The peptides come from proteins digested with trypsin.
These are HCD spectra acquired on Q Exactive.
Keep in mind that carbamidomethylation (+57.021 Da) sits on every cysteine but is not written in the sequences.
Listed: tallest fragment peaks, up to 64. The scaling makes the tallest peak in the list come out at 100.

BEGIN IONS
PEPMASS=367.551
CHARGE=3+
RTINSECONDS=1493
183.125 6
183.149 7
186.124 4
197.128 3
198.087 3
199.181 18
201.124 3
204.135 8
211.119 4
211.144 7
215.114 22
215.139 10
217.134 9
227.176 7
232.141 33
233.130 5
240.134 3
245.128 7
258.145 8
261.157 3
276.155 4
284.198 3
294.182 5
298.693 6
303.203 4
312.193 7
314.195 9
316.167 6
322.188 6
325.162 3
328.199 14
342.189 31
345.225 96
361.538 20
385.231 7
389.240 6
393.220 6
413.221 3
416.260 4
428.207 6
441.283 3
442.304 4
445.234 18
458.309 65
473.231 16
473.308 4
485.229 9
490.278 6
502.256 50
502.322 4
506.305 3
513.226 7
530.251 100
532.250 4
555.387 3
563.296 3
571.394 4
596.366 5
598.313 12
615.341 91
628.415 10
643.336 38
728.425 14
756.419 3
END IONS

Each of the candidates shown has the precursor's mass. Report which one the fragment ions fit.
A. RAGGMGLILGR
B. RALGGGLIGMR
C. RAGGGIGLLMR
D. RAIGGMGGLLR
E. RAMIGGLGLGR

A, peptide RAGGMGLILGR. Count the b and y ions that match: 10 for A, 0 for B, 1 for C, 2 for D and 3 for E.

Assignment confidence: confident, 99%
Assigned peaks: {"b6": 530.251, "y3": 345.225, "a7": 615.341, "y4": 458.309, "a6": 502.256, "b7": 643.336, "y2": 232.141, "b4": 342.189, "y2-NH3": 215.114, "int LI-CO": 199.181, "a5": 445.234, "b5": 473.231, "a8": 728.425, "y3-NH3": 328.199, "y6": 628.415, "a4": 314.195, "int LI": 227.176, "b6-NH3": 513.226, "y5": 571.394, "b2-NH3": 211.119, "b8": 756.419, "int GLI": 284.198, "y4-NH3": 441.283, "b4-NH3": 325.162}